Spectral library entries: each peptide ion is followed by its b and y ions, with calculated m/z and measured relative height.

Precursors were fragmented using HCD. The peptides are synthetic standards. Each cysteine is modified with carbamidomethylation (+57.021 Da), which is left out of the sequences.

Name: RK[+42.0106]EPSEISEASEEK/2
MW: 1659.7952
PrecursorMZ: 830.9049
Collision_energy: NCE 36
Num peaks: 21
147.113 44 y1
276.155 41 y2
327.214 4 b2
405.198 10 y3
441.738 6 b7++
456.257 41 b3
485.254 19 b8++
492.230 32 y4
563.267 29 y5
640.341 11 b5
692.310 4 y6
769.384 100 b6
779.342 6 y7
882.468 43 b7
969.500 20 b8
1098.543 65 b9
1169.580 31 b10
1205.553 5 y11
1256.612 17 b11
1385.654 25 b12
1514.697 18 b13

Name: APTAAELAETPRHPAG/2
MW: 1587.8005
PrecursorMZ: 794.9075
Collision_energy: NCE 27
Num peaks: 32
169.097 19 b2
244.129 46 y3
270.145 27 b3
341.182 35 b4
381.188 6 y4
412.219 27 b5
468.238 3 y9++
537.289 4 y5
541.262 42 b6
589.302 4 y11++
624.820 3 y12++
634.342 75 y6
654.346 42 b7
660.339 15 y13++
673.347 15 b13++
710.863 19 y14++
721.873 7 b14++
725.383 24 b8
735.390 57 y7
757.392 21 b15++
759.389 29 y15++
854.425 18 b9
864.432 68 y8
935.469 100 y9
955.473 12 b10
1048.553 59 y10
1177.596 55 y11
1208.627 10 b12
1248.633 37 y12
1319.670 14 y13
1345.686 36 b13
1420.718 17 y14

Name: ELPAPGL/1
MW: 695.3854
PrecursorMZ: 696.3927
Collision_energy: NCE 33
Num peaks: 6
243.134 7 b2
286.176 100 y3
340.187 6 b3
357.213 4 y4
411.224 2 b4
454.266 12 y5

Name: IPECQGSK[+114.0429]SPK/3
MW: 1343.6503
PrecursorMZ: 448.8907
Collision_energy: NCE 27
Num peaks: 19
147.113 2 y1
211.144 2 b2
244.166 9 y2
330.687 2 y5++
331.198 10 y3
359.198 1 y6++
500.217 2 b4
503.243 4 y8++
551.253 1 b9++
567.764 3 y9++
573.336 8 y4
616.290 100 y10++
628.276 2 b5
660.367 8 y5
685.297 2 b6
717.389 11 y6
845.448 3 y7
1005.478 5 y8
1134.521 2 y9

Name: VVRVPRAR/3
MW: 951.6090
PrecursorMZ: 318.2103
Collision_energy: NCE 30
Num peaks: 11
175.119 100 y1
199.144 25 b2
246.156 50 y2
250.159 38 y4++
299.693 62 y5++
354.237 62 b6++
355.245 62 b3
377.743 12 y6++
427.278 25 y7++
454.314 25 b4
499.310 38 y4

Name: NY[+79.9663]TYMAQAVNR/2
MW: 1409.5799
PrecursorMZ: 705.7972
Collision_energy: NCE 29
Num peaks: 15
175.119 13 y1
289.162 20 y2
358.080 80 b2
388.230 15 y3
459.128 34 b3
459.267 35 y4
587.326 41 y5
622.191 14 b4
658.363 95 y6
753.231 5 b5
789.404 77 y7
824.268 2 b6
952.467 69 y8
1053.515 100 y9
1296.544 7 y10